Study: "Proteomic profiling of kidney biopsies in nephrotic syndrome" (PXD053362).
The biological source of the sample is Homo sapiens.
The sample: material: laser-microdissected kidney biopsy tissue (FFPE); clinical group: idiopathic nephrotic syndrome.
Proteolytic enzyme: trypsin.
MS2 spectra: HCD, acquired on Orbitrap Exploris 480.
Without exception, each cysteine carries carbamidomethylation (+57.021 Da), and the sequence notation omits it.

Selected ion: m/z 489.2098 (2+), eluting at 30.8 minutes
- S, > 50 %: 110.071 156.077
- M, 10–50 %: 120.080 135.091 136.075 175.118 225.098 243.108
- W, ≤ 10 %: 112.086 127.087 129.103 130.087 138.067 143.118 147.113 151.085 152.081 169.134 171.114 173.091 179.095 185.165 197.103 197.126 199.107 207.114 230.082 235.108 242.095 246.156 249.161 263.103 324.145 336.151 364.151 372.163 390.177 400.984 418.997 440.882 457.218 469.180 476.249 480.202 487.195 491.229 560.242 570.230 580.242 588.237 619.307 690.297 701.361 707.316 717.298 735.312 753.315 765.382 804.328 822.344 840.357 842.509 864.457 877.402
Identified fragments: 156.08 is y1 +H, 243.11 is y2 +S, 390.18 is y3 +F, 491.23 is y4 +T, 753.32 is y6 +FD, 840.36 is y7 +S, 225.10 is b2 +HS, 372.16 is b3 +F, 487.20 is b4 +D, 588.24 is b5 +T, 735.31 is b6 +F, 822.34 is b7 +S, 138.07 is y1-H2O, 469.18 is b4-H2O, 570.23 is b5-H2O, 717.30 is b6-H2O, 804.33 is b7-H2O, 197.10 is a2, 560.24 is a5, 707.32 is a6, 480.20 is precursor-H2O++, 207.11 is int(SF-CO), 235.11 is int(SF), 263.10 is int(FD), 364.15 is int(FDT), 110.07 is H immonium, 120.08 is F immonium
Interpretation: HSFDTFSH
ID confidence: 0.99
Chemical formula: C44H56N12O14; Calculated monoisotopic mass: 976.4039 Da; Error: +1.2 ppm; Explained intensity: 65%; Backbone bonds with an ion: 7 of 7; Protein match: Aldehyde dehydrogenase family 3 member A2 (ALDH3A2, P51648); Residues: 414-421; Species: Homo sapiens; Observed mass: 976.405 Da; Peptide ends: one end was not made by the enzyme